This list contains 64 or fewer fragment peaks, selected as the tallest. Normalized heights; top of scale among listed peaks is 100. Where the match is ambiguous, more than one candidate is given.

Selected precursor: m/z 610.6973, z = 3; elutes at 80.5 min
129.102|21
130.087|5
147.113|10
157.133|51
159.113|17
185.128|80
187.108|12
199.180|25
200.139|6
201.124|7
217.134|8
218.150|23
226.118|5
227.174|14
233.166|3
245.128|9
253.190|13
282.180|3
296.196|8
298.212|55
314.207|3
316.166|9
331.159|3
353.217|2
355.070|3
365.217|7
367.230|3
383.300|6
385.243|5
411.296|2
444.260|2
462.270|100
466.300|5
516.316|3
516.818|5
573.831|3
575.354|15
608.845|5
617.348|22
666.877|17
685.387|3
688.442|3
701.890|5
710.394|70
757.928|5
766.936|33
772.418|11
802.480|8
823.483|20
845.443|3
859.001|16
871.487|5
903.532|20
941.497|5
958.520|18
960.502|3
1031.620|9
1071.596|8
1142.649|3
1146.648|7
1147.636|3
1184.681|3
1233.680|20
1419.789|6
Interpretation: LALLSVSDKTNLLPFAK
Confidence in the match: 0.99
Error: +2.1 ppm | Bonds covered: 16 of 16 | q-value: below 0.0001 | From protein: Bifunctional purine biosynthesis protein ATIC (100116524, A0A7M7GCM5) | Precursor neutral mass: 1829.070 Da | Order not shown by the fragments: none
Fragment matches:
147.11,y1 +K
218.15,y2 +A
365.22,y3 +F
462.27,y4 +P
575.35,y5 +L
688.44,y6 +L
802.48,y7 +N
903.53,y8 +T
1031.62,y9 +K
516.32,y9++
1146.65,y10 +D
573.83,y10++
1233.68,y11 +S
617.35,y11++
666.88,y12++ +V
1419.79,y13 +S
710.39,y13++
766.94,y14++ +L
823.48,y15++ +L
859.00,y16++ +A
185.13,b2 +LA
298.21,b3 +L
411.30,b4 +L
1142.65,b11
129.10,y1-H2O
130.09,y1-NH3
200.14,y2-H2O
201.12,y2-NH3
444.26,y4-H2O
701.89,y13-NH3++
757.93,y14-H2O++
157.13,a2
383.30,a4
159.11,SV-CO internal
187.11,SV internal
199.18,LL-CO internal
217.13,PF-CO internal
227.17,LL internal
245.13,PF internal
296.20,LLS-H2O internal
314.21,LLS internal
316.17,PFA internal
331.16,SDK internal
385.24,ALLS internal

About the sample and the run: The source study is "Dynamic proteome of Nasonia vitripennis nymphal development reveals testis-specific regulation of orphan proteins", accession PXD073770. The biological source of the sample is Nasonia vitripennis. Protein cleavage by trypsin. Acquisition instrument: Q Exactive HF.